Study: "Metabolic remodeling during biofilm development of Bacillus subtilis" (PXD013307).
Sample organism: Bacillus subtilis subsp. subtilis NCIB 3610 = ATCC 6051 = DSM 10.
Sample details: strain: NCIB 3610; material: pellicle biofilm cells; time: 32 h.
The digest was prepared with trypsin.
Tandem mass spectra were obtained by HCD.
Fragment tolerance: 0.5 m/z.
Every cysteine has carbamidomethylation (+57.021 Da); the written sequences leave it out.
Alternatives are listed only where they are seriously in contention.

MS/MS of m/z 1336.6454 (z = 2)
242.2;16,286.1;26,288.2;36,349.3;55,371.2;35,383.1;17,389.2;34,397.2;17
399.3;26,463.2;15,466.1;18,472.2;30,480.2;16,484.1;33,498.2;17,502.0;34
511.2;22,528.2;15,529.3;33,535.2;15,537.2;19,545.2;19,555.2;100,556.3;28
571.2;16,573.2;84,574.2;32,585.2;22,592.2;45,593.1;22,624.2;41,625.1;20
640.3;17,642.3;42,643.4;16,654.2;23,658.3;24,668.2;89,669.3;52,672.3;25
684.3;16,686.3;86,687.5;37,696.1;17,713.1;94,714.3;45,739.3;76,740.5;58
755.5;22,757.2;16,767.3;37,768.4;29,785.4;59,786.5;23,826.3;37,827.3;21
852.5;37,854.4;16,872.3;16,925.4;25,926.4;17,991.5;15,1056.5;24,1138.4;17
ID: TGETLALVSAPSYDPNGFIFGWSDK
Match probability: 99%
Monoisotopic mass: 2671.2806 Da | Share of listed intensity explained: 47% | Bonds covered: 13 of 24 | Protein: Penicillin-binding protein 3 (pbpC, P42971) | Position in protein: 361-385 | Taxon: Bacillus subtilis | Neutral mass: 2671.276 Da | Residues whose order the peaks leave open: T1-E3, A10-N16, G17-F18, S23-K25
What each peak is: 288.2: b3; 349.3: y3; 371.2: b4-H2O; 389.2: b4; 484.1: b5-H2O; 502.0: b5; 535.2: y4; 545.2: a6; 555.2: b6-H2O; 556.3: b6-H2O isotope; 573.2: b6; 574.2: b6 isotope; 592.2: y5; 593.1: y5 isotope; 658.3: a7; 686.3: b7; 739.3: y6; 785.4: b8; 786.5: b8 isotope; 852.5: y7; 854.4: b9-H2O; 872.3: b9; 925.4: b10-H2O; 926.4: b10-H2O isotope; 1056.5: y9